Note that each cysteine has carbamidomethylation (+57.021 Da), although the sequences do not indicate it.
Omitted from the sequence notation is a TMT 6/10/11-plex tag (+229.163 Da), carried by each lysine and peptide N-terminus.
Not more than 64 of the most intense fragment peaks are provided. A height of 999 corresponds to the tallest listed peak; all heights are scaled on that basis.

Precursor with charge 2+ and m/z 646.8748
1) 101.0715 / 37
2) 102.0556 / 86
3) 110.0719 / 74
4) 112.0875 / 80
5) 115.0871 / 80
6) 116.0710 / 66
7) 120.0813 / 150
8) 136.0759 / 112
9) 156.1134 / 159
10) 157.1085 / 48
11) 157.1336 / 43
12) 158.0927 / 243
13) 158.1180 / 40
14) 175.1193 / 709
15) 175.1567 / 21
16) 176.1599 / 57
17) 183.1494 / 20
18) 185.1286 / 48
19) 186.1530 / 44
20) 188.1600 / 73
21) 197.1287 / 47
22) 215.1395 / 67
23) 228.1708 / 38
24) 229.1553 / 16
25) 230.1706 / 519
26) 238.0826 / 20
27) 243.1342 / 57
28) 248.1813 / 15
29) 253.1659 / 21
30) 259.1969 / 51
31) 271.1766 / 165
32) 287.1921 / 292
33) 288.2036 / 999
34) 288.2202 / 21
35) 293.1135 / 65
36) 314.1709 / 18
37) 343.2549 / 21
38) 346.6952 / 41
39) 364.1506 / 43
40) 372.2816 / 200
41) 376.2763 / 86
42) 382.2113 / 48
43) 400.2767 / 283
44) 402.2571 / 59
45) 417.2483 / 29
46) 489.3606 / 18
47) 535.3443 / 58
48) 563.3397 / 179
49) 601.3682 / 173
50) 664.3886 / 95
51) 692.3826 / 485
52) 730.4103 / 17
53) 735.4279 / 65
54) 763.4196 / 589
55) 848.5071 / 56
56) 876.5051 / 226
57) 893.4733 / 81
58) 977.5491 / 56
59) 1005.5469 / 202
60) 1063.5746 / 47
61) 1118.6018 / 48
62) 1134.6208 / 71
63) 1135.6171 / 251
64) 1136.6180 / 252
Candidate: GIYEALELR (99%)
Modifications: only the fixed ones | Elemental formula: C56[13C]4H98N13[15N]O17 | Theoretical neutral mass: 1291.7339 Da | Share of listed intensity explained: 77% | Bond coverage: 8 of 8 | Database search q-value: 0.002 | Peptide ends: one end was not made by the enzyme | Stretches of unproven order: none
Fragment assignments:
y1: 175.12
y2: 288.20
y3: 417.25
y5: 601.37
y6: 730.41
y7: 893.47
b1: 287.19
b2: 400.28
b3: 563.34
b4: 692.38
b5: 763.42
b6: 876.51
b7: 1005.55
y1-H2O: 157.11
y1-NH3: 158.09
y2-NH3: 271.18
a1: 259.20
a2: 372.28
a3: 535.34
a4: 664.39
a5: 735.43
a6: 848.51
a7: 977.55
int(AL-CO): 157.13
int(AL): 185.13
int(LE-CO): 215.14
int(LE): 243.13
int(YE): 293.11
int(EAL): 314.17
int(YEA): 364.15
imm(E): 102.06
imm(R-NH3): 112.09
imm(Y): 136.08
cleaved tag: 230.17

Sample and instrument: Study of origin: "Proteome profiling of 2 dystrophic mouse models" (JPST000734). The sample analysed here came from Mus musculus. For digestion, trypsin was used. The instrument in this experiment was Q Exactive; ions were fragmented by HCD.